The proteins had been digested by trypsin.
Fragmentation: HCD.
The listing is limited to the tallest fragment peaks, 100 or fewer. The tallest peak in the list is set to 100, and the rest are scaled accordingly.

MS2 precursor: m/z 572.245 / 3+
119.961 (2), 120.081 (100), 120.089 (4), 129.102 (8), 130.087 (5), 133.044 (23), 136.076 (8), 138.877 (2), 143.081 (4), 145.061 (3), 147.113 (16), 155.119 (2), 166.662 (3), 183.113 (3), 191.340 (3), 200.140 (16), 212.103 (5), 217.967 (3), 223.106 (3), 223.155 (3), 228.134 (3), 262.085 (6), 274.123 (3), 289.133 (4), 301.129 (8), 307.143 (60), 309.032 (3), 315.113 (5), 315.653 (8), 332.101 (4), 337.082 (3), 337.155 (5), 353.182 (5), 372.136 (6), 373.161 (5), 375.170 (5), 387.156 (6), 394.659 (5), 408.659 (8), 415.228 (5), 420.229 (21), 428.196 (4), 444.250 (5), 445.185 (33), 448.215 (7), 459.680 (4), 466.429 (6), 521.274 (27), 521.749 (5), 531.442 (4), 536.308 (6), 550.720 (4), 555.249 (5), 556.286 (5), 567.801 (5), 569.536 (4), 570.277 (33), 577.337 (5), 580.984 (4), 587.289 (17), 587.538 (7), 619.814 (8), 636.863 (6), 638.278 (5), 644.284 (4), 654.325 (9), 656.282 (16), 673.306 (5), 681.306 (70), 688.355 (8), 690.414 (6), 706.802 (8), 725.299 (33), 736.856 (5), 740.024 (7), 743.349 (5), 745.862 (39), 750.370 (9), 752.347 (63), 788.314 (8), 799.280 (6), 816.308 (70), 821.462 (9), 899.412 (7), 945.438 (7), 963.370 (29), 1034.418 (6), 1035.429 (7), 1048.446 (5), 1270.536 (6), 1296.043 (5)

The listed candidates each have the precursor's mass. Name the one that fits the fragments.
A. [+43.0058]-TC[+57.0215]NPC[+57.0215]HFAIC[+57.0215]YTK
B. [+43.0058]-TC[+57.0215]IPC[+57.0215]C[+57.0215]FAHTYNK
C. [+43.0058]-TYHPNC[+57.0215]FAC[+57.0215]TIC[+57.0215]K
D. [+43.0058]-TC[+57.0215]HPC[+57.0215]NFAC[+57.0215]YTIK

[+43.0058]-TYHPNC[+57.0215]FAC[+57.0215]TIC[+57.0215]K, choice C. Per candidate, the matched b and y ions number 2 for A, 2 for B, 15 for C and 2 for D.

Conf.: high, 99%
Fragment ions: 120.081 [Imm-F] | 129.102 [y1-H2O] | 130.087 [y1-NH3] | 133.044 [Imm-C(cam)] | 136.076 [Imm-Y] | 145.061 [b1] | 147.113 [y1] | 212.103 [internal PN] | 262.085 [internal C[+57.0215]T] | 274.123 [internal IC[+57.0215]] | 289.133 [y2-H2O] | 301.129 [internal YH] | 307.143 [y2] | 372.136 [internal PNC[+57.0215]] | 375.170 [internal C[+57.0215]TI] | 408.659 [b6++] | 420.229 [y3] | 445.185 [b3] | 521.274 [y4] | 638.278 [b5-H2O] | 656.282 [b5] | 681.306 [y5] | 752.347 [y6] | 788.314 [a6] | 799.280 [b6-NH3] | 816.308 [b6] | 899.412 [y7] | 963.370 [b7] | 1034.418 [b8] | 1035.429 [b8 13C] | 1270.536 [y10]